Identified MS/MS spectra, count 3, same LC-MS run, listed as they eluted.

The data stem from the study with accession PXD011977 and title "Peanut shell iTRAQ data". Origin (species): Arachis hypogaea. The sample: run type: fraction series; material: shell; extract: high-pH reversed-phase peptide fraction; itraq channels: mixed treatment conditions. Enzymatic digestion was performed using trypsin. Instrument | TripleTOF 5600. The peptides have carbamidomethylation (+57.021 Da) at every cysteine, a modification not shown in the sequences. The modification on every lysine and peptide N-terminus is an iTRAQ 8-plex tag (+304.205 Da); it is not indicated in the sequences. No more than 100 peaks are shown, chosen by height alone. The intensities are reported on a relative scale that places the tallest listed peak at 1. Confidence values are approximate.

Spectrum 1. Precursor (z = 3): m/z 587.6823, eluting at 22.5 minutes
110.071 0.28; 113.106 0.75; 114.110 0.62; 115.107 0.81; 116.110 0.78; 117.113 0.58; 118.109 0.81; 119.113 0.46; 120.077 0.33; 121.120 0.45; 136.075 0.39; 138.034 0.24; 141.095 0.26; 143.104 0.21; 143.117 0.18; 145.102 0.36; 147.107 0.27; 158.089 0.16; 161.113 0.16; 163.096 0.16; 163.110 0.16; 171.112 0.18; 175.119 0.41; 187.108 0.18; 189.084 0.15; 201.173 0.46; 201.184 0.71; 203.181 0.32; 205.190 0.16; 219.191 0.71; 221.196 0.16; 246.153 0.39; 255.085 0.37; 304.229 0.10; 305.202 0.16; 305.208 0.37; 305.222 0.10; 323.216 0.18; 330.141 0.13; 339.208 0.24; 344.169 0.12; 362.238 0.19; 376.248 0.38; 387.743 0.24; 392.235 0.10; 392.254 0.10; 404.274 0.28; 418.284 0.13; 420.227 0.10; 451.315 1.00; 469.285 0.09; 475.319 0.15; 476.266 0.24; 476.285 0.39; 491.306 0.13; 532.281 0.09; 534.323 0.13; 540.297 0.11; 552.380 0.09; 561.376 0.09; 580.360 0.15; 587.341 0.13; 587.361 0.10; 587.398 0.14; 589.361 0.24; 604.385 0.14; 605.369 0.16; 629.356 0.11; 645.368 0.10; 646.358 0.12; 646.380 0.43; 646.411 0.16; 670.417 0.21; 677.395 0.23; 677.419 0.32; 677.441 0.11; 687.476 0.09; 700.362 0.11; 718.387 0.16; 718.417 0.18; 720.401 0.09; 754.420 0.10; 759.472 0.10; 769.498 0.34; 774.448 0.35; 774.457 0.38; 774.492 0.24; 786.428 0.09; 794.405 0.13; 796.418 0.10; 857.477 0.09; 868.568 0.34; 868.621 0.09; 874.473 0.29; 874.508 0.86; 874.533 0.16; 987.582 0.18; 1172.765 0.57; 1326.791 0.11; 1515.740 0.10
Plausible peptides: {"GNLGIDLPPEK": "firm"}
PTMs: only the fixed ones; Cleavages seen: 10 of 10
Fragment ions:
- 113.106: reporter
- 114.110: reporter
- 115.107: reporter
- 116.110: reporter
- 117.113: reporter
- 118.109: reporter
- 119.113: reporter
- 121.120: reporter
- 339.208: y3++
- 362.238: b1
- 387.743: y4++
- 451.315: y1
- 476.285: b2
- 561.376: a3
- 580.360: y2
- 589.361: b3
- 629.356: b4-NH3
- 646.380: b4
- 677.419: y3
- 759.472: b5
- 774.457: y4
- 857.477: b6-NH3
- 874.508: b6
- 987.582: b7

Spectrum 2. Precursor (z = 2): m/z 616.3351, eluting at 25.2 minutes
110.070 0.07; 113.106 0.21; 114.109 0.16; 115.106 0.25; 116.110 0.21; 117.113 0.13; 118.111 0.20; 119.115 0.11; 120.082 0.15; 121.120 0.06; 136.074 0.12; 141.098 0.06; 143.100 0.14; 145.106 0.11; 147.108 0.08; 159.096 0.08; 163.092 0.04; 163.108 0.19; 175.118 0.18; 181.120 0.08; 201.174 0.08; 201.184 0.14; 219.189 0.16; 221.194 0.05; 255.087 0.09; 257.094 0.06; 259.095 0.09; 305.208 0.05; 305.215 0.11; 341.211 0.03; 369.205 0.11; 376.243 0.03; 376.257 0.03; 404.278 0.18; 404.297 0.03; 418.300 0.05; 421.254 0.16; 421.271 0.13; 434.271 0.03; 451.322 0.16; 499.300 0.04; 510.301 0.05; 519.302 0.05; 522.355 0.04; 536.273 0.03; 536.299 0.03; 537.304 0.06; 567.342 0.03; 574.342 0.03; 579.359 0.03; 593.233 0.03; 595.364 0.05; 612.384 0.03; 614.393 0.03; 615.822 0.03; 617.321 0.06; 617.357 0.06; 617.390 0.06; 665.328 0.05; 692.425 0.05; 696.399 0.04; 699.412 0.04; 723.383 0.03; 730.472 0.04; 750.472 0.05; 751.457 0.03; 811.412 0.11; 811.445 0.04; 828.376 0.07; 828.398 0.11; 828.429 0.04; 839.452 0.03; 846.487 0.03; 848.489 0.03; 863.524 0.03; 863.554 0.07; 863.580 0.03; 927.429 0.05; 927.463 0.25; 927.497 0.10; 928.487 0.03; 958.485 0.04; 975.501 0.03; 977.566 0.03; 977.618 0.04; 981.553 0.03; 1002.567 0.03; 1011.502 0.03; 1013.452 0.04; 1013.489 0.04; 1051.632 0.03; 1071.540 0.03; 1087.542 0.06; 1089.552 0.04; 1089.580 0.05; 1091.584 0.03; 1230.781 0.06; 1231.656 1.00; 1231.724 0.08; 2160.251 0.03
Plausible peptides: {"VYEDFVR": "firm"}
PTMs: only the fixed ones; Cleavages seen: 6 of 6
Fragment ions:
- 113.106: reporter
- 114.109: reporter
- 115.106: reporter
- 116.110: reporter
- 117.113: reporter
- 118.111: reporter
- 119.115: reporter
- 121.120: reporter
- 136.074: Y immonium
- 175.118: y1
- 404.278: b1
- 421.254: y3
- 536.273: y4
- 567.342: b2
- 665.328: y5
- 696.399: b3
- 811.412: b4
- 828.398: y6
- 958.485: b5
- 1231.656: precursor

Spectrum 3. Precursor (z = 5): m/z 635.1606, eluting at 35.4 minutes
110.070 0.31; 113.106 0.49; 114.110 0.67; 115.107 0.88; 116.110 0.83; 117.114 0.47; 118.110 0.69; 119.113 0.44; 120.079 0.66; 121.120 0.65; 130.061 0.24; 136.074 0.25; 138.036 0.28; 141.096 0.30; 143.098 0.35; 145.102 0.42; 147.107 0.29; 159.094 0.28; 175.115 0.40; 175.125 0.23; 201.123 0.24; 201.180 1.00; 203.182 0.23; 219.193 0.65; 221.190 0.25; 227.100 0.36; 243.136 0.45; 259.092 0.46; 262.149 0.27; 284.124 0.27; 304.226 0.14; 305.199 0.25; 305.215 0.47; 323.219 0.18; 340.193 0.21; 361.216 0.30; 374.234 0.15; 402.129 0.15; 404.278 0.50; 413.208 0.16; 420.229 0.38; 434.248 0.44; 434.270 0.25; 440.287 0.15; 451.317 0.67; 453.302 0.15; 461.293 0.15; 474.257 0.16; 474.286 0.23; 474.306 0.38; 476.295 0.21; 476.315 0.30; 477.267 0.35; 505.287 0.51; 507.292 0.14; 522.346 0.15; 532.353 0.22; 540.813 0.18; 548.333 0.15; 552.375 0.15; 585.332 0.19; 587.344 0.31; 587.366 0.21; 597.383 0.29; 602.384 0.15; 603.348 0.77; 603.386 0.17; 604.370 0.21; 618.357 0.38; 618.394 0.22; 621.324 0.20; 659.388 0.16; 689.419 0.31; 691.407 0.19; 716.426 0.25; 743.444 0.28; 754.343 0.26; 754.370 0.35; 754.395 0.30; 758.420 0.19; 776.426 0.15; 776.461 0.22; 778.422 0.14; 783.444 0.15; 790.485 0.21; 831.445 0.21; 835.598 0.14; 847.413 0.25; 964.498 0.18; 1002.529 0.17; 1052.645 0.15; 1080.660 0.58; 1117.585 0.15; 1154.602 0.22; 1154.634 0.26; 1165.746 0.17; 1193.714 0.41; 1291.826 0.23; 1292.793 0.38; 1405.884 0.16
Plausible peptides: {"EALASVEEKPEIIPGEQGVIEVAR": "good"}
PTMs: only the fixed ones; Cleavages seen: 11 of 23; Protein match: 1-deoxy-D-xylulose-5-phosphate reductoisomerase (Ahy_B01g054838, A0A445AUD5); Protein's organism: Arachis hypogaea
Fragment ions:
- 113.106: reporter
- 114.110: reporter
- 115.107: reporter
- 116.110: reporter
- 117.114: reporter
- 118.110: reporter
- 119.113: reporter
- 121.120: reporter
- 175.115: y1
- 434.248: b1
- 474.257: y4
- 505.287: b2
- 587.344: y5
- 618.357: b3
- 689.419: b4
- 743.444: y7
- 758.420: b5-H2O
- 776.461: b5
- 783.444: b9++
- 1154.602: y11